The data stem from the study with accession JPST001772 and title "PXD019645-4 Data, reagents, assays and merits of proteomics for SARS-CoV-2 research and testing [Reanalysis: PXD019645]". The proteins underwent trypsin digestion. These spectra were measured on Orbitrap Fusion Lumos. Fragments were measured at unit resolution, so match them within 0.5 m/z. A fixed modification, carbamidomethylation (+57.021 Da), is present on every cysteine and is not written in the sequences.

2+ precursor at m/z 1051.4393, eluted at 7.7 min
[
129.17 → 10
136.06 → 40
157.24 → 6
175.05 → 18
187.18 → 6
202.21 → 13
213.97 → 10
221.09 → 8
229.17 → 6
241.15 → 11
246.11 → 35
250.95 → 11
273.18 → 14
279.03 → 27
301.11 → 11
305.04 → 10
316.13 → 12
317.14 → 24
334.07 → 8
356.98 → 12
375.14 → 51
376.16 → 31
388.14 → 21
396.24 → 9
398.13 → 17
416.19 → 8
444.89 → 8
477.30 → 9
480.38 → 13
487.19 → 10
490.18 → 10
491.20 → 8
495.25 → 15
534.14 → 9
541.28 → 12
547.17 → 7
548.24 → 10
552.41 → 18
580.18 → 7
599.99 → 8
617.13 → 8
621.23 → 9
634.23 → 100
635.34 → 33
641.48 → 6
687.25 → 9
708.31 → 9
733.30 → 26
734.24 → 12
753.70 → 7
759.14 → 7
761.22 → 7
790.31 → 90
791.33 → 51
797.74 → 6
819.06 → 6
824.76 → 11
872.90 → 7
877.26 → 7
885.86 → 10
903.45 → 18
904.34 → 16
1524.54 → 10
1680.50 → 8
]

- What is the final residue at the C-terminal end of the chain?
  R (arginine).

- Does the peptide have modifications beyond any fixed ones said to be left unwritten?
  The answer is no.

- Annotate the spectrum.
  175.05 is y1 +R | 246.11 is y2 +A | 375.14 is y3 +E | 490.18 is y4 +D | 547.17 is y5 +G | 634.23 is y6 +S | 733.30 is y7 +V | 790.31 is y8 +G | 903.45 is y9 +L | 279.03 is b2 +YD | 229.17 is y2-NH3 | 617.13 is y6-NH3 | 250.95 is a2 | 635.34 is y6 iso1 | 734.24 is y7 iso1 | 791.33 is y8 iso1

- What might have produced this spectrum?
  YDSGGVSNGDCSLGVSGDEAR, confident, 99%

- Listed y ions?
  y1, y2, y3, y4, y5, y6, y7, y8 and y9.